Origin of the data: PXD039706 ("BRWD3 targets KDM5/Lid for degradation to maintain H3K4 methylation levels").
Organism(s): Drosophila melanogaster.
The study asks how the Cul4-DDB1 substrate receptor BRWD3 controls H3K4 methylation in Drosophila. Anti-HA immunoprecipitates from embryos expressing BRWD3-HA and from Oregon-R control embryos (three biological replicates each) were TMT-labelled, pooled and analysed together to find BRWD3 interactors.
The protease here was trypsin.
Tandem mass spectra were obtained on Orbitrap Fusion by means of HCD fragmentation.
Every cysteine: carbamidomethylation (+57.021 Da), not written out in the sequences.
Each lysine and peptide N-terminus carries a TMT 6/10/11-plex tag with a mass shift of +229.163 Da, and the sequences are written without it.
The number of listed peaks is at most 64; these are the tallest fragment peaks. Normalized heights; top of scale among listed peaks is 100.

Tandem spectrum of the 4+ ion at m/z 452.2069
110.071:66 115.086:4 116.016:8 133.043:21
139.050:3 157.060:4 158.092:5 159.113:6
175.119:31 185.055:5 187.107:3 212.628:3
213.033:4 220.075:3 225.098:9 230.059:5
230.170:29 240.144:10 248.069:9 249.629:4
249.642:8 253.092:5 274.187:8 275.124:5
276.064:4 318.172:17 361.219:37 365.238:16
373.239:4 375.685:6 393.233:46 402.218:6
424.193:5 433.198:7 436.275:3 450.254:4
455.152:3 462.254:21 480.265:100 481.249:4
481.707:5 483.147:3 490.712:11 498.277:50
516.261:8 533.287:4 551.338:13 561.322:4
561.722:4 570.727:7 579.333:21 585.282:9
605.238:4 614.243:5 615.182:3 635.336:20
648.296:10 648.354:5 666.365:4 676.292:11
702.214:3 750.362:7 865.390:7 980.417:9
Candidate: YSVSCDDDHHSVR [99%]
Modifications: only the fixed ones
Elemental formula: C71[13C]4H113N22[15N]O27S
Calculated mass: 1804.8002 Da
Share of listed intensity explained: 85%
Bond coverage: 12 of 12
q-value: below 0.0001
Assigned peaks:
b_2+	480.265
Imm-H	110.071
y_4+	498.277
b_1+	393.233
y_3+	361.219
y_1+	175.119
cleaved tag	230.170
Imm-C(cam)	133.043
b_2-H2O+	462.254
b_3+	579.333
y_5+	635.336
y_5++	318.172
a_1+	365.238
a_3+	551.338
y_8++	490.712
internal-HS	225.098
y_8+	980.417
internal-SC	248.069
y_2+	274.187
y_4++	249.642
y_7++	433.198
y_9++	570.727
y_6+	750.362
y_7+	865.390
internal-SV-CO	159.113
y_6++	375.685
internal-HH	275.124
y_10++	614.243
y_8-H2O++	481.707
y_1-NH3+	158.092
internal-DH	253.092
b_4-H2O+	648.354
internal-SC-H2O	230.059
y_7-H2O++	424.193
b_3-H2O+	561.322
b_4+	666.365
y_10-H2O++	605.238
y_9-H2O++	561.722
internal-CD	276.064
y_4-NH3+	481.249
internal-DDDH	483.147
internal-SV	187.107
internal-SC-CO	220.075